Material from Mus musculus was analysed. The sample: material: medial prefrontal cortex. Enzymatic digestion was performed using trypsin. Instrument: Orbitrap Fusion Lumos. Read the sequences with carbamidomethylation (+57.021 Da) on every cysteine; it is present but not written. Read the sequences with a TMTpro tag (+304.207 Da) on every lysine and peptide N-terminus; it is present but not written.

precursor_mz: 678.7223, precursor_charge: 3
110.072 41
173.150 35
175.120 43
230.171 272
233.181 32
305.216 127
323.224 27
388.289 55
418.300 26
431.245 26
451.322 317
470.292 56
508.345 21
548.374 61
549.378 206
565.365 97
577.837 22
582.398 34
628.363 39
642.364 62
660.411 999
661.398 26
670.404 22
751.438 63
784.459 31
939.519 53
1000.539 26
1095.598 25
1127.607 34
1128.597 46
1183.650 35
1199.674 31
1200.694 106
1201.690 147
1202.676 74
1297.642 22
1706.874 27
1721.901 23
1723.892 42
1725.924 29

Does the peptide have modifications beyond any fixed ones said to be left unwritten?
No.

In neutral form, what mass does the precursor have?
It comes to 2033.145 Da, via (m/z − 1.00728) × 3.

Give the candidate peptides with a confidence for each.
KSDTNEWNK
How sure: very high, 99%

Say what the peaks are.
305.216: cleaved tag; 451.322: y1; 470.292: b3++; 565.365: y2; 577.837: b5++; 642.364: b6++; 751.438: y3; 1297.642: y8

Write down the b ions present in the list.
b3, b5 and b6.